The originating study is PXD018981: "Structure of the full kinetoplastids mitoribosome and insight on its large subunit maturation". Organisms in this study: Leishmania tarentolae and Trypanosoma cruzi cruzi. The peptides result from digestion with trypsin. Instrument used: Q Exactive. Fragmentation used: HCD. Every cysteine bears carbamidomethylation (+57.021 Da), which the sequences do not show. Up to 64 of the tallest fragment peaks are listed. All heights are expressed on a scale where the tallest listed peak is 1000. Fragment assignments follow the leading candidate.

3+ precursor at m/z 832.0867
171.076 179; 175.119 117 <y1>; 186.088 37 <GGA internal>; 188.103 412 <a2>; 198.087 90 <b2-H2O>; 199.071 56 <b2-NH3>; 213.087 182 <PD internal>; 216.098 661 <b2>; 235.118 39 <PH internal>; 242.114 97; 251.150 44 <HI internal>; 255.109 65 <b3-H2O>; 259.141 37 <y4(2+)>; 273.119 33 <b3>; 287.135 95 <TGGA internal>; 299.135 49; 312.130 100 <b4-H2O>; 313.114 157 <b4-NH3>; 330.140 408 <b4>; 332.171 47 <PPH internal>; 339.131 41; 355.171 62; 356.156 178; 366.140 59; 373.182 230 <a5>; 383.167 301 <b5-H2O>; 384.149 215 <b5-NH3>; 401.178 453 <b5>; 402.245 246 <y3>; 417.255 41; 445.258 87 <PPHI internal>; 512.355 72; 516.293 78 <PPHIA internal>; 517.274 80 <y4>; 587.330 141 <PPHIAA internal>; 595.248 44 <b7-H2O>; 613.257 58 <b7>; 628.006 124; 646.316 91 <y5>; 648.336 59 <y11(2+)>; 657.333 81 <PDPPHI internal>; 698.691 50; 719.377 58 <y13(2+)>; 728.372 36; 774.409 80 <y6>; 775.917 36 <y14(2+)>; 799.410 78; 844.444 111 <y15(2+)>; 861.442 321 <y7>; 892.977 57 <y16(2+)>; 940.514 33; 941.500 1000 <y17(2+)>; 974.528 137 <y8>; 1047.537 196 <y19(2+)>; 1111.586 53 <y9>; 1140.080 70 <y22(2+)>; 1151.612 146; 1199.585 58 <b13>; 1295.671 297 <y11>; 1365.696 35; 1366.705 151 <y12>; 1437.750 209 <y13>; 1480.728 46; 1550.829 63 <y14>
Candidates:
1. NTGGAPDPPHIAAPSHLSKEDVQR (very high, 99%)
Modifications: none
Formula: C106H168N34O36
Monoisotopic mass: 2493.2360 Da
Precursor error: +0.9 ppm
Backbone bonds with an ion: 19 of 23
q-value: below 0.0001
Source protein: Uncharacterized protein (LtaPh_1708400, A0A640KF08)
Species: Leishmania tarentolae
Order not shown by the fragments: N1-T2, P6-D7, P14-S15, V22-Q23